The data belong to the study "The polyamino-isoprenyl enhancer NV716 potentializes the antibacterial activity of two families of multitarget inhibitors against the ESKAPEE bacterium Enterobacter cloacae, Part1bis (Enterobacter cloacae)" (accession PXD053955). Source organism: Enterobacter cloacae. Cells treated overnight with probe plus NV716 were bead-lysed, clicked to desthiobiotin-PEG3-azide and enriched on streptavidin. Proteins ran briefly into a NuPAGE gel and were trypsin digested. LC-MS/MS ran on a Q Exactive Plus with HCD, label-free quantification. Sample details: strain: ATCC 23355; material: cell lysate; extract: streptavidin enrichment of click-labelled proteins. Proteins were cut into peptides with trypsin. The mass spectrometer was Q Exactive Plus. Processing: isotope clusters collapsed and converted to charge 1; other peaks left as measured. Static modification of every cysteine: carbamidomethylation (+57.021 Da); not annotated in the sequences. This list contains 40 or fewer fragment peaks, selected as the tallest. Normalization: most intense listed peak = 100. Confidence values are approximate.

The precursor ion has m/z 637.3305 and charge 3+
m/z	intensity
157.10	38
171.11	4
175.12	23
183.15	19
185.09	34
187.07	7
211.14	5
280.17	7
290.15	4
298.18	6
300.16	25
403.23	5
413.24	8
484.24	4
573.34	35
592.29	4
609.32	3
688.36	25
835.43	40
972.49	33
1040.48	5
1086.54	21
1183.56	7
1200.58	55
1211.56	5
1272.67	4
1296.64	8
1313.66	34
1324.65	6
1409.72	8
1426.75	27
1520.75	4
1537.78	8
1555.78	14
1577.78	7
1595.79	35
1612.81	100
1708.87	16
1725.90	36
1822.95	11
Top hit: SPIGELINNHFDGLIDR, very strong
Modifications: none
Calculated mass: 1908.9694 Da
Error: +0.2 ppm
Backbone bonds with an ion: 15 of 16
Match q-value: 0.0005
Protein match: Ribosomal protein uL3 glutamine methyltransferase (prmB, A0A7H8UEI0)
Protein's organism: Enterobacter cloacae
Neutral mass: 1908.970 Da
Assignments: a2 = 157.10, internal IG = 171.11, y1 = 175.12, internal PI-CO = 183.15, b2 = 185.09, internal GE = 187.07, internal PI = 211.14, b3-H2O = 280.17, y2 = 290.15, b3 = 298.18, internal IGE = 300.16, y3 = 403.23, internal IGEL = 413.24, b5 = 484.24, y5 = 573.34, y6 = 688.36, y7 = 835.43, y8 = 972.49, y9 = 1086.54, y10-NH3 = 1183.56, y10 = 1200.58, y11-NH3 = 1296.64, y11 = 1313.66, y12-NH3 = 1409.72, y12 = 1426.75, y13-H2O = 1537.78, y13 = 1555.78, y14-NH3 = 1595.79, y14 = 1612.81, y15-NH3 = 1708.87, y15 = 1725.90, y16 = 1822.95